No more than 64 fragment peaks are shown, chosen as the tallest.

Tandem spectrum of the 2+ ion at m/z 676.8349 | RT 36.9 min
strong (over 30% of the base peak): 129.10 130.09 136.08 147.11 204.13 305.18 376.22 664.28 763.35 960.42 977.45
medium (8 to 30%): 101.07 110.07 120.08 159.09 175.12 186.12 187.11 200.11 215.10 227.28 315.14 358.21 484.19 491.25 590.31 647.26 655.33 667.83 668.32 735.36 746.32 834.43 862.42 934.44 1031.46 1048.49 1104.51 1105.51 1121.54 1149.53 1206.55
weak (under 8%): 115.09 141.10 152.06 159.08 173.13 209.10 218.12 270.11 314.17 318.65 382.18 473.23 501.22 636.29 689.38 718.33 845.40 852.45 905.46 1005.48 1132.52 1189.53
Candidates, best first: {"(+43.01)-RDWYVVDATGK": 0.90}
PTMs: carbamylation on the N-terminus; Calculated mass: 1351.6521 Da; Mass error: +2.4 ppm; Matched intensity: 84%; Bonds covered: 10 of 10; Neutral mass: 1351.655 Da; Order not fixed by the main ion series: none
Peak labels:
  129.10 y_1-H2O
  130.09 y_1-NH3
  136.08 immonium Y
  147.11 y_1
  159.08 int. TG
  159.09 immonium W
  186.12 y_2-H2O
  187.11 y_2-NH3
  200.11 b_1
  204.13 y_2
  215.10 int. VD
  305.18 y_3
  314.17 int. VVD
  315.14 b_2
  358.21 y_4-H2O
  376.22 y_4
  382.18 b_5++
  484.19 b_3-NH3
  491.25 y_5
  501.22 b_3
  590.31 y_6
  636.29 a_4
  647.26 b_4-NH3
  664.28 b_4
  667.83 precursor-H2O++
  668.32 precursor-NH3++
  689.38 y_7
  735.36 a_5
  746.32 b_5-NH3
  763.35 b_5
  834.43 y_8-H2O
  845.40 b_6-NH3
  852.45 y_8
  862.42 b_6
  960.42 b_7-NH3
  977.45 b_7
  1031.46 b_8-NH3
  1048.49 b_8
  1121.54 a_9
  1132.52 b_9-NH3
  1149.53 b_9
  1189.53 b_10-NH3
  1206.55 b_10

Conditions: Protein cleavage by trypsin. Fragmentation method: HCD.